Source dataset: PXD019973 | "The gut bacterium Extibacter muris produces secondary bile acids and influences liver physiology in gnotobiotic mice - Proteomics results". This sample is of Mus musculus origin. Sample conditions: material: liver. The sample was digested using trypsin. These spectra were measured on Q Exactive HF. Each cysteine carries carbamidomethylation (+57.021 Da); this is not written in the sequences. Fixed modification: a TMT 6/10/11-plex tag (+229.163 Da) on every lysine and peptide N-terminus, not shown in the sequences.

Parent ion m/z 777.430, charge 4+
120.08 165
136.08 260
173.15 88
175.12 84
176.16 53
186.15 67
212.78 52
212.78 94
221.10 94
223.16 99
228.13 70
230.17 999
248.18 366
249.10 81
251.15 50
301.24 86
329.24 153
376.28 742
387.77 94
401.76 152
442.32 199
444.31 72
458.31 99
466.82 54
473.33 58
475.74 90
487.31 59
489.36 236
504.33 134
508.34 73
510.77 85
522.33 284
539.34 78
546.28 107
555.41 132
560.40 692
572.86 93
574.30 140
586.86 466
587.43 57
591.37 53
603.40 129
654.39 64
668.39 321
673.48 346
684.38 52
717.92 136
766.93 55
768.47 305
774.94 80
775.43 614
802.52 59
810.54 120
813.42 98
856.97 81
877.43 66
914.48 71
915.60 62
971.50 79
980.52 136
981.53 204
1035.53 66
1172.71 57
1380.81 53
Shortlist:
1. KSQIQEYVDYN[Deamidated]GGAGVQHIALK (confident)
Calculated monoisotopic mass: 3105.7067 Da
Source protein: 4-hydroxyphenylpyruvate dioxygenase (Hpd, P49429)
Protein positions: 249-270
Protein's organism: Mus musculus
Annotation: 230.17 cleaved tag, 376.28 y(1), 560.40 y(3), 775.43 b(9)++, 586.86 b(6)++, 673.48 y(4), 668.39 b(7)++, 522.33 b(5)++, 136.08 immonium Y, 489.36 y(2), 401.76 b(3)++, 717.92 b(8)++, 810.54 y(5), 458.31 b(4)++, 223.16 internal-HI-CO, 856.97 b(10)++, 971.50 b(13)++, 539.34 y(8)-NH3++, 914.48 b(11)++, 228.13 internal-VQ, 1035.53 b(15)++, 915.60 b(4), 802.52 b(3), 1172.71 b(6), 587.43 b(1), 766.93 b(9)-NH3++, 251.15 internal-HI